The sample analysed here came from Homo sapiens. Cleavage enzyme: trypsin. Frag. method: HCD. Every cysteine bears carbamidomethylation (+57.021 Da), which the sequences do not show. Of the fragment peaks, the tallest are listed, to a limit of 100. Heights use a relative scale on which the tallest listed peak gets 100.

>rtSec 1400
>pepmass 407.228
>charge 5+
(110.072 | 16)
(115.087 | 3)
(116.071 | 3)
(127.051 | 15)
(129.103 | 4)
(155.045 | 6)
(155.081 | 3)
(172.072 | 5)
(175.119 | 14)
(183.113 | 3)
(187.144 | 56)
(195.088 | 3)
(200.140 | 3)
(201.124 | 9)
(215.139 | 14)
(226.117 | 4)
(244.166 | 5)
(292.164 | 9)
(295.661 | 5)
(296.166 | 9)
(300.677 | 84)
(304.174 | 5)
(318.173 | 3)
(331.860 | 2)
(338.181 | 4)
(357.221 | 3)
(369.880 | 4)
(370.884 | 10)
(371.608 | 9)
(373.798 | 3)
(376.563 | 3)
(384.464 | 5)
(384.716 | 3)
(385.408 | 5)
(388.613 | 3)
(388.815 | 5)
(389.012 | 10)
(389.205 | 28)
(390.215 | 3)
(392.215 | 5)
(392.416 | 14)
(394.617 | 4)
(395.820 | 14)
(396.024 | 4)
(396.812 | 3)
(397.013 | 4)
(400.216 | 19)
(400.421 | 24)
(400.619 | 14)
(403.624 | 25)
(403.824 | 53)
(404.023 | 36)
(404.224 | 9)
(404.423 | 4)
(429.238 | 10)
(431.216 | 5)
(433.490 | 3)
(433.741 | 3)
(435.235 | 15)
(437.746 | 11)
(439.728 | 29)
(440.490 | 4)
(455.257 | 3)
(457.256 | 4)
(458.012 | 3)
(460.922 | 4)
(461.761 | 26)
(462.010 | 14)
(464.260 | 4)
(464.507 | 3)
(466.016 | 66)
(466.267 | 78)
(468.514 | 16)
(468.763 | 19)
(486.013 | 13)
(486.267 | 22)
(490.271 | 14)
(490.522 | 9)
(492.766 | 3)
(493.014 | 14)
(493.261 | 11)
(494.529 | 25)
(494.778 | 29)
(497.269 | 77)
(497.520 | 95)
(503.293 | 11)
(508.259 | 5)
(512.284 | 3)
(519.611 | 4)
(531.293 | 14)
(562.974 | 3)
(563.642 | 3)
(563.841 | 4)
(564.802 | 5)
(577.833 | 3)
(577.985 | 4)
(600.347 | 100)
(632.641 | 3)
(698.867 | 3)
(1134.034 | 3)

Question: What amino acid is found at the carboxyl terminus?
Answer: Arginine (R).

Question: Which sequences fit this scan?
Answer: GNLRGHLRLHTGERPYR (near certain)

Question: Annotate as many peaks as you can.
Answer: 175.119: y1, 338.181: y2, 435.235: y3, 389.205: y6 2+, 439.728: y7 2+, 508.259: y8 2+, 564.802: y9 2+, 512.284: y12 3+, 531.293: y13 3+, 395.820: y16 5+, 172.072: b2, 318.173: b6 2+, 577.833: b10 2+, 431.216: y7-NH3 2+, 155.045: b2-NH3, 403.624: precursor-H2O 5+, 403.824: precursor-NH3 5+, 110.072: Imm-H, 396.024: y16 5+ M+1, 404.023: precursor-NH3 5+ M+1, 404.224: precursor-NH3 5+ M+2, 404.423: precursor-NH3 5+ M+3